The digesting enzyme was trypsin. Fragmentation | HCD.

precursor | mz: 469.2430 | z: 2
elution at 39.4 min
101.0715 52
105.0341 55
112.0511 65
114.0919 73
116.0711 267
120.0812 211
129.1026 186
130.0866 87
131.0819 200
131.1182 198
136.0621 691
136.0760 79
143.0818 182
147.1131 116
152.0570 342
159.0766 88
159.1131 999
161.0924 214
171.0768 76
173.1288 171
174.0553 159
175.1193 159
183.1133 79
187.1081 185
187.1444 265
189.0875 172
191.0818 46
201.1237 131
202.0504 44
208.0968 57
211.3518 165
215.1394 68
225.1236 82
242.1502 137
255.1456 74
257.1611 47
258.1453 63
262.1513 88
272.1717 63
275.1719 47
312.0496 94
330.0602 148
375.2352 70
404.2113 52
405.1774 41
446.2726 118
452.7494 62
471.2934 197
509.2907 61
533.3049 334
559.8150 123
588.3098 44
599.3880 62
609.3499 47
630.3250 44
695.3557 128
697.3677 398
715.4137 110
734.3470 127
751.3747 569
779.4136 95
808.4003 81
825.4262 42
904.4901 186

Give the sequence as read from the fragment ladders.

Charge 2+ and m/z 469.2430 put the neutral mass of the precursor at 936.471 Da.

y ladder (C-terminus first), start = water + proton (19.018):
y1 175.1193: +156.1015 = R
y2 262.1513: +87.0320 = S
y3 375.2352: +113.0839 = L/I
y4 446.2726: +71.0374 = A
y5 533.3049: +87.0323 = S
y 751.3747: +218.0698 = a gap consistent with A + M(+15.99), or M + S
Gap between the last y ion and the whole peptide (MH+): 186.10 = a gap consistent with S + V

With a proton (1.007) as the starting point, the b ladder from the N-terminus reads:
b2 187.1081: +186.1008 = a gap consistent with S + V
b 405.1774: +218.0693 = a gap consistent with A + M(+15.99), or M + S

These singly charged ions give only part of the sequence: <gap 186.1008><gap 218.0693>SALSR. Each L may be isoleucine.

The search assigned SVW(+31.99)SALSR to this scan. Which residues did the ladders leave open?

Gap 186.1008 -> SV (186.100)
Gap 218.0693 -> W(+31.99) (218.069)
The peptide's calculated mass is 936.466 Da.

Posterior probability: 90%
Labelled peaks: a2 at 159.1131 | y1 at 175.1193 | b2 at 187.1081 | y2 at 262.1513 | y3 at 375.2352 | b3 at 405.1774 | y4 at 446.2726 | y5 at 533.3049 | y6-NH3 at 734.3470 | y6 at 751.3747